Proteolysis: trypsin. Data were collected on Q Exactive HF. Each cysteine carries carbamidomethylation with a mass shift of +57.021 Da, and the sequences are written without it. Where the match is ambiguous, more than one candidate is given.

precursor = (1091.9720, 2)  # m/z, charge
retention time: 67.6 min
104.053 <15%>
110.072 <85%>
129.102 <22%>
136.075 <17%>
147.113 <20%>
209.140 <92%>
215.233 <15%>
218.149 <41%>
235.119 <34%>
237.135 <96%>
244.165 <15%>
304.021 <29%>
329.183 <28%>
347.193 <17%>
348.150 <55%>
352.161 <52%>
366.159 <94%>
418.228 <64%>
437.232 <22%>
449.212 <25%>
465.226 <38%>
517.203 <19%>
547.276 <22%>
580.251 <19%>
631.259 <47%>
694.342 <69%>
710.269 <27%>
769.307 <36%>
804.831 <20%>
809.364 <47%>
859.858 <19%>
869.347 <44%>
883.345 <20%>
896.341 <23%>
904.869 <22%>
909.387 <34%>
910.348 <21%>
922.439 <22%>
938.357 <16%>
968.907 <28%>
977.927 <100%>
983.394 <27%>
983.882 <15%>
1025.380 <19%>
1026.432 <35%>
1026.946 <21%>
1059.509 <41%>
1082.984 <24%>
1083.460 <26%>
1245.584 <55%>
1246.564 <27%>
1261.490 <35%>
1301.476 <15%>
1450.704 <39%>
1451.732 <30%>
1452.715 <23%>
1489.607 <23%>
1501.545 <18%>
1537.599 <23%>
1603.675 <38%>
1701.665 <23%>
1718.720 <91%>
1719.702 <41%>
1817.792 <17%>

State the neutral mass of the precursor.
A neutral mass of 2181.929 Da follows from (m/z − 1.00728) × 2.

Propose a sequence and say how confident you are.
MPHVN(+0.98)NEDGEHIDFEAEAK - 95%

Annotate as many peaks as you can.
- y17++, 977.927
- int(HV), 237.135
- b3, 366.159
- int(HV-CO), 209.140
- y15, 1718.720
- imm. H, 110.072
- y6, 694.342
- y4, 418.228
- b3-H2O, 348.150
- y11, 1245.584
- int(HVN(+0.98)), 352.161
- b11++, 631.259
- y7, 809.364
- y2, 218.149
- y9, 1059.509
- b4, 465.226
- y14, 1603.675
- y18++, 1026.432
- b11, 1261.490
- y16++, 909.387
- int(PH), 235.119
- y3-H2O, 329.183
- y17-H2O++, 968.907
- b17++, 983.394
- precursor-NH3++, 1083.460
- int(PHVN(+0.98)), 449.212
- precursor-H2O++, 1082.984
- b13, 1489.607
- y15-NH3, 1701.665
- y1-H2O, 129.102
- y5, 547.276
- y8, 922.439
- a4, 437.232
- b16-NH3++, 910.348
- b15++, 883.345
- y1, 147.113
- b5, 580.251
- y15++, 859.858
- y16, 1817.792
- y3, 347.193
- b8, 938.357
- imm. M, 104.053

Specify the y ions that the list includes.
y1, y2, y3, y4, y5, y6, y7, y8, y9, y11, y14, y15, y16, y17 and y18.

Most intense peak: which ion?
The m/z 977.927 peak is y17++, meaning the last 17 residues (HVNNEDGEHIDFEAEAK), charge 2+.

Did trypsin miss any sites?
It has none.